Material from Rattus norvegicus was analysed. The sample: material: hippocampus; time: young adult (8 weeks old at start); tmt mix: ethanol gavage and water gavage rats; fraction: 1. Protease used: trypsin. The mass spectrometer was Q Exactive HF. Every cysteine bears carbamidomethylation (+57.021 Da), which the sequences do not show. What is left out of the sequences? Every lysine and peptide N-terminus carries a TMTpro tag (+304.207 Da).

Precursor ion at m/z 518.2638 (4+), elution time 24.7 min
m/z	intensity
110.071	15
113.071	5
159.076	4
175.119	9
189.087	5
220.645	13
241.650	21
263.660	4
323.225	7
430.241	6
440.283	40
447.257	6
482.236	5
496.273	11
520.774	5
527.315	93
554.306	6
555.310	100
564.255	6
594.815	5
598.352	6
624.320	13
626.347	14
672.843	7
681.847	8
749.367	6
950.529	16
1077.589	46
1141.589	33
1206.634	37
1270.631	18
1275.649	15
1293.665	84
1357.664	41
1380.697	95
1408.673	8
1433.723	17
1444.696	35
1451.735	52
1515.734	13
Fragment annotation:
mz,ion
175.12,y1 +R
430.24,y4 +GPT
624.32,y6 +GH
447.26,y8++ +VR[Methyl]
520.77,y9++ +M[Oxidation]
1141.59,y10 +T
1270.63,y11 +E
1357.66,y12 +S
1444.70,y13 +S
482.24,y13+++
1515.73,y14 +A
555.31,b2 +SY
626.35,b3 +A
1077.59,y10-CH4SO
1206.63,y11-CH4SO
1293.67,y12-CH4SO
1380.70,y13-CH4SO
1451.74,y14-CH4SO
749.37,y14-H2O++
527.32,a2
598.35,a3
159.08,internal AS
110.07,immonium H
Possible identities:
- SYASSETM[Oxidation]VR[Methyl]GHGPTR 0.85
- something else 0.15
Calculated monoisotopic mass: 2069.0285 Da | Bond coverage: 10 of 15 | Source protein: Glial fibrillary acidic protein (Gfap, P47819) | Protein positions: 12-27